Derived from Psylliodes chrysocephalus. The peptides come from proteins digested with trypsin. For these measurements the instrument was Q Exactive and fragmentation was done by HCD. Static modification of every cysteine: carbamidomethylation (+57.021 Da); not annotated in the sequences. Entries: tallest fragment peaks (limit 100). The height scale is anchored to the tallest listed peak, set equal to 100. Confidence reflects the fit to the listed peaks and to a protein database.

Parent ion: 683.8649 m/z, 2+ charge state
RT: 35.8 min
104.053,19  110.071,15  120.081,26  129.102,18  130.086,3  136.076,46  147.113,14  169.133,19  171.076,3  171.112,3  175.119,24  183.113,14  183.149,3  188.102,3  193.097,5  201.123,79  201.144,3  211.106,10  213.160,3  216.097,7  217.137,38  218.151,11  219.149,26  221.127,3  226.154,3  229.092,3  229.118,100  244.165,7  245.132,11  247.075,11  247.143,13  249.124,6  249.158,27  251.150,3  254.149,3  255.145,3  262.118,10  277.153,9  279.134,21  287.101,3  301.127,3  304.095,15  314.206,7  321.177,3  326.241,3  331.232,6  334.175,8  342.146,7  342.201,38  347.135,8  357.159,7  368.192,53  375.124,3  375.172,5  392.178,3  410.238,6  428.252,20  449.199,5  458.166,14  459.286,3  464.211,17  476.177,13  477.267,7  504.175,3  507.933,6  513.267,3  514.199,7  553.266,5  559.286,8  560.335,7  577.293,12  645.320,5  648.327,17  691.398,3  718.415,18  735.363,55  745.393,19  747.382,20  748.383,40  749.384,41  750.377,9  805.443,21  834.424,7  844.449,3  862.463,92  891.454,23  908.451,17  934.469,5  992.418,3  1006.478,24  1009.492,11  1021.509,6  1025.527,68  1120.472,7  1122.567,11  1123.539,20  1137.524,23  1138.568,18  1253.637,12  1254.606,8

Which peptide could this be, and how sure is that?
1) IDIYGSGTTQLAK, probability 99%

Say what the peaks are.
y1 = 147.113, y2 = 218.151, y3 = 331.232, y4 = 459.286, y5 = 560.335, y7 = 718.415, y8 = 805.443, y9 = 862.463, y10 = 1025.527, y10²⁺ = 513.267, y12 = 1253.637, b2 = 229.118, b3 = 342.201, b9 = 908.451, y1-H2O = 129.102, y1-NH3 = 130.086, y9-H2O = 844.449, b2-H2O = 211.106, a2 = 201.123, a3 = 314.206, int. IYG = 334.175, immonium Y = 136.076
Further peaks fit a co-eluting peptide: VFTSGADLSGISSK [z=2] - b2 = 247.143, y3 = 321.177, y7 = 691.398, y11 = 1021.509, y12 = 1122.567